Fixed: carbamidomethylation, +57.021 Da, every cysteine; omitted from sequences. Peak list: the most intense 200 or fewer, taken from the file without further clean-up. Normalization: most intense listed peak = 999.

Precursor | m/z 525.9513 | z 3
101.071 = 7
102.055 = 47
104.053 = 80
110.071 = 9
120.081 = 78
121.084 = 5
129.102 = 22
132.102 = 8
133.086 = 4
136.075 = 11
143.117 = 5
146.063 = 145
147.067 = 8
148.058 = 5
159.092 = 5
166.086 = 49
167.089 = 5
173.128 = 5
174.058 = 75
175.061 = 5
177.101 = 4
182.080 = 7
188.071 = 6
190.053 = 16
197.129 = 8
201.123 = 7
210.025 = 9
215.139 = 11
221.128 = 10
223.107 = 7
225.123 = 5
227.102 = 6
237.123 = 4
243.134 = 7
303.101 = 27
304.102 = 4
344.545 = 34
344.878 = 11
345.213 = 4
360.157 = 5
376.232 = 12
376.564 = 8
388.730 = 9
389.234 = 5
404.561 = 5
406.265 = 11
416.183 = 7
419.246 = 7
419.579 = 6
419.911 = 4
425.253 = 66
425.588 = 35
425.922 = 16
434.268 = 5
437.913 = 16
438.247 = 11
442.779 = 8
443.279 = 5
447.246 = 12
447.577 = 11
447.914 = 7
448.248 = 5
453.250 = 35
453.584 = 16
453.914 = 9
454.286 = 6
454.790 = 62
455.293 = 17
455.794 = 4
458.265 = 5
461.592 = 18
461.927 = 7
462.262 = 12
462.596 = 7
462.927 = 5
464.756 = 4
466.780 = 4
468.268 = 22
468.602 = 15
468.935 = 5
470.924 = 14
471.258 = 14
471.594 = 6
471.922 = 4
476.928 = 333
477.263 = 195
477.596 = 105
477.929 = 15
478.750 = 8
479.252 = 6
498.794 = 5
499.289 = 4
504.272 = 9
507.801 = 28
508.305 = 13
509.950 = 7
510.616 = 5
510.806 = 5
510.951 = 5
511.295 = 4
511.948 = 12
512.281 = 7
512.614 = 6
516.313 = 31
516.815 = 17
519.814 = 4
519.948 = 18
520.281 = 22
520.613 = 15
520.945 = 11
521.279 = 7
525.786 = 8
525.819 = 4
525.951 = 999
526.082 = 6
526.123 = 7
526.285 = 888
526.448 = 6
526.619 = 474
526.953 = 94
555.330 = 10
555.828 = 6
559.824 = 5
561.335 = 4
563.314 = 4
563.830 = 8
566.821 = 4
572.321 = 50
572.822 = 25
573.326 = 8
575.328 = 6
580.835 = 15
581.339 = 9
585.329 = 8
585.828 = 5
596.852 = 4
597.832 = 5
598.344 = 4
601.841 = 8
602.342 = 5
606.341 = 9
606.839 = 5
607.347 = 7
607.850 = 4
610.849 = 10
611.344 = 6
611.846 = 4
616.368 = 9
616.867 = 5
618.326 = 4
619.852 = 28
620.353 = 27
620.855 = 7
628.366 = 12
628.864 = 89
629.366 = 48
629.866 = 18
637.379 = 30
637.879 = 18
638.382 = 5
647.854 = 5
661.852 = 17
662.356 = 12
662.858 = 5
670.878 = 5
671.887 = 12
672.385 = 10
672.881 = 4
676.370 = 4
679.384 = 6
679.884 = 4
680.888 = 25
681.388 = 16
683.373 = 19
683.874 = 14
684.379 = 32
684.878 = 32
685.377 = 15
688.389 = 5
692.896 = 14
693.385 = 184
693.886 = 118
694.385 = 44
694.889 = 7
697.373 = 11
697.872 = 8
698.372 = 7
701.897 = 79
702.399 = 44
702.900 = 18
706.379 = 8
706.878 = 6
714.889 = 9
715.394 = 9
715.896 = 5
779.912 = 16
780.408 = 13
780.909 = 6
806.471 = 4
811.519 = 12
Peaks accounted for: 166.086 [y1 +F], 237.123 [y2 +A], 388.730 [y6++], 466.780 [y7++ +R], 516.313 [y8++ +V], 580.835 [y9++ +E], 637.379 [y10++ +L], 425.253 [y10+++], 701.897 [y11++ +E], 468.268 [y11+++], 174.058 [b1 +[Acetyl]-M], 303.101 [b2 +E], 416.183 [b3 +L], 478.750 [b7++], 606.341 [b9++ +VR], 458.265 [y7-NH3++], 507.801 [y8-NH3++], 572.321 [y9-NH3++], 628.366 [y10-H2O++], 628.864 [y10-NH3++], 692.896 [y11-H2O++], 693.385 [y11-NH3++], 661.852 [b10-NH3++], 697.373 [b11-NH3++], 146.063 [a1], 519.948 [precursor-H2O+++], 520.281 [precursor-NH3+++], 525.951 [precursor+++], 215.139 [internal-EL-CO], 225.123 [internal-EL-H2O], 243.134 [internal-EL], 101.071 [immonium Q], 102.055 [immonium E], 104.053 [immonium M], 120.081 [immonium F], 121.084 [immonium F isotope], 147.067 [a1 isotope], 167.089 [y1 isotope], 175.061 [b1 isotope], 304.102 [b2 isotope], 389.234 [y6++ isotope], 425.588 [y10+++ isotope], 425.922 [y10+++ 2nd isotope], 468.602 [y11+++ isotope], 468.935 [y11+++ 2nd isotope], 479.252 [b7++ isotope], 508.305 [y8-NH3++ isotope], 516.815 [y8++ isotope], 520.613 [precursor-NH3+++ isotope], 520.945 [precursor-NH3+++ 2nd isotope], 521.279 [precursor-NH3+++ 3rd isotope], 526.285 [precursor+++ isotope], 526.619 [precursor+++ 2nd isotope], 526.953 [precursor+++ 3rd isotope], 572.822 [y9-NH3++ isotope], 573.326 [y9-NH3++ 2nd isotope], 581.339 [y9++ isotope], 606.839 [b9++ isotope], 629.366 [y10-NH3++ isotope], 629.866 [y10-NH3++ 2nd isotope], 637.879 [y10++ isotope], 638.382 [y10++ 2nd isotope], 662.356 [b10-NH3++ isotope], 662.858 [b10-NH3++ 2nd isotope], 693.886 [y11-NH3++ isotope], 694.385 [y11-NH3++ 2nd isotope], 694.889 [y11-NH3++ 3rd isotope], 697.872 [b11-NH3++ isotope], 698.372 [b11-NH3++ 2nd isotope], 702.399 [y11++ isotope], 702.900 [y11++ 2nd isotope]
Matches:
#1 [Acetyl]-MELEVRRVRQAF: very high, 99%
PTMs: acetylation on the N-terminus
Theoretical neutral mass: 1574.8351 Da
Mass error: -1.9 ppm
Matched intensity: 70%
Bonds covered: 10 of 11
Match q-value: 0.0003
Protein match: Aldehyde dehydrogenase family 3 member A2 (ALDH3A2, P51648)
Location: 1-12
Measured neutral mass: 1574.832 Da
Residues the ladder does not order: V8-R9

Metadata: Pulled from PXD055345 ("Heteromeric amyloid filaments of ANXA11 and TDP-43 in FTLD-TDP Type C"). organism=Homo sapiens. Sample conditions: material: prefrontal cortex, sarkosyl-insoluble filament extract; clinical group: FTLD-TDP type C; extract: sarkosyl-insoluble, chymotrypsin digest; fraction: 1. The sample was digested using chymotrypsin. Instrument used: Q Exactive Plus. Fragmentation used: HCD.